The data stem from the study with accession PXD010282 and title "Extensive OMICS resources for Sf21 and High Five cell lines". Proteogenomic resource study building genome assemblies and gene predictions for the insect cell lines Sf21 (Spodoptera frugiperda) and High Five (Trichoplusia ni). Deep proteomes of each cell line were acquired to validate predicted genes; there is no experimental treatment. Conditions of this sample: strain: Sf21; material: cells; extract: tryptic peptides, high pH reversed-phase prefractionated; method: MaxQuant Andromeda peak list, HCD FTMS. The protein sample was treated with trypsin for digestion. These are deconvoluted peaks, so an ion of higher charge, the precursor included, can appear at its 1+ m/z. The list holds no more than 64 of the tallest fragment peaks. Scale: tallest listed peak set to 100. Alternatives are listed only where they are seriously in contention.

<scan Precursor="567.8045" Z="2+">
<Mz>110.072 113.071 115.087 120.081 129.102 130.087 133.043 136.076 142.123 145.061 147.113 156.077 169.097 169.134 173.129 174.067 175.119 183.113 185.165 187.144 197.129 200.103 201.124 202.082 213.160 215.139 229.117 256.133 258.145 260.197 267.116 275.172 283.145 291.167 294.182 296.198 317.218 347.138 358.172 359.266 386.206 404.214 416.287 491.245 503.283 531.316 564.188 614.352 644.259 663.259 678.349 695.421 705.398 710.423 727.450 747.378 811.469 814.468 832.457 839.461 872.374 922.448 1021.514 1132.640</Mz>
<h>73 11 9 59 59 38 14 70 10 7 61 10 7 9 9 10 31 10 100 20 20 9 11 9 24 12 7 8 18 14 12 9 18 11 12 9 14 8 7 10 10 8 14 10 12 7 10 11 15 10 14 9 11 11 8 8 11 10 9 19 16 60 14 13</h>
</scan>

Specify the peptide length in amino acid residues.
10 residues in total.

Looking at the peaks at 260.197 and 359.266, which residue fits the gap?
The distance between the peaks is 99.069, which fits the residue mass of valine (V), 99.068.

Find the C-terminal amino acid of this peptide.
Lysine, symbol K.

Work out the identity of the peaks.
a_2 (185.165) | y_1 (147.113) | y_8 (922.448) | y_1-H2O (129.102) | y_1-NH3 (130.087) | b_2 (213.160) | y_9 (1021.514) | imm C(cam) (133.043) | y_2 (260.197) | y_6 (705.398) | y_3 (359.266) | internal-SC[+57.0215]V (347.138)

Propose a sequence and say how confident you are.
IVGC[+57.0215]SC[+57.0215]VVIK
Confidence: 99%

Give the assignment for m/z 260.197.
The peak at m/z 260.197 is y_2: the last 2 residues (IK), charge 1+.

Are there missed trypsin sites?
Missed sites: 0.